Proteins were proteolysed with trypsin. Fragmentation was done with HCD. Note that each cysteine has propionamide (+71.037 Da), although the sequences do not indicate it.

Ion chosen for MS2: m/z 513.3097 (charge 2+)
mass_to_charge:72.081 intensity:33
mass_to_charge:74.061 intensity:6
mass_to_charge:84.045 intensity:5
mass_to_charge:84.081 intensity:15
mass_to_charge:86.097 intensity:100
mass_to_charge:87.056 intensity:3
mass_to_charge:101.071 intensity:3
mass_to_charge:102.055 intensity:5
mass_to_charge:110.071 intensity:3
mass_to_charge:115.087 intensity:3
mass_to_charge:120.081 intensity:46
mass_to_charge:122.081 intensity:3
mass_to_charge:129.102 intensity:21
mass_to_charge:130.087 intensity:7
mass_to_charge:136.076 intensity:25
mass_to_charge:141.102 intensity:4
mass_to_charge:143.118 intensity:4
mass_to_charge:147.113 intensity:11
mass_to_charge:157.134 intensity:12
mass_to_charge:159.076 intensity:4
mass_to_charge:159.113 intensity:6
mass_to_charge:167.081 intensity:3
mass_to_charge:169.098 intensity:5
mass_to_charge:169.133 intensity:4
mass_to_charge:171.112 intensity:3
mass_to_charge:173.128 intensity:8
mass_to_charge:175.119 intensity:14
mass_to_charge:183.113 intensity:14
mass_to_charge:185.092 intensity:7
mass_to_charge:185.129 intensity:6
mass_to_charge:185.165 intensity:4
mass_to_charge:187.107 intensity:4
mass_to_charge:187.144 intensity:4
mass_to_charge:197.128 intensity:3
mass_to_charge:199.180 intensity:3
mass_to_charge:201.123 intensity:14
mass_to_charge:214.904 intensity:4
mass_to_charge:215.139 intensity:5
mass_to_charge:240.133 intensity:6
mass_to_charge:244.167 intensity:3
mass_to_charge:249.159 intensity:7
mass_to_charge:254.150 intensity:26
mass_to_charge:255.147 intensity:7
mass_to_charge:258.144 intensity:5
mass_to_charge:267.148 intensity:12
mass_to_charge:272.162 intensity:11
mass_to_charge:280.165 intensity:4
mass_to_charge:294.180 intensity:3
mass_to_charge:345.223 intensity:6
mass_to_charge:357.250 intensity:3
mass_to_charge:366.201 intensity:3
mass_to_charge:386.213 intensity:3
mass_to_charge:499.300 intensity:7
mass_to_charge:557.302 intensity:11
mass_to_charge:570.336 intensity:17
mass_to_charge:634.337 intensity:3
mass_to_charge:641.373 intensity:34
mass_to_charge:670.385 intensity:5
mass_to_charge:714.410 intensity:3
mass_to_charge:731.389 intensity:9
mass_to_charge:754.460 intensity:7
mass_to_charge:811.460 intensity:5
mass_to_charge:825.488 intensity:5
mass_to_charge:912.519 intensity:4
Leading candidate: LSAIAALNPR
Chance of being right: 0.99
Elemental formula: C45H80N14O13; Monoisotopic mass: 1024.6029 Da; Bonds covered: 9 of 9; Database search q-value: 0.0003; Protein match: SseB protein N-terminal domain-containing protein (PANT1444_LOCUS1429, A0A7S0DZ79); Position in protein: 64-73; Neutral mass: 1024.605 Da; Order taken from the database: none
Peaks accounted for: imm L/I at 86.097, imm N at 87.056, AI-CO internal at 157.134, SA internal at 159.076, a2 at 173.128, y1 at 175.119, b2-H2O at 183.113, AI internal at 185.129, b2 at 201.123, a3 at 244.167, b3-H2O at 254.150, y2-NH3 at 255.147, b3 at 272.162, y3 at 386.213, y4 at 499.300, y5 at 570.336, y6 at 641.373, b8 at 754.460, y8 at 825.488, y9 at 912.519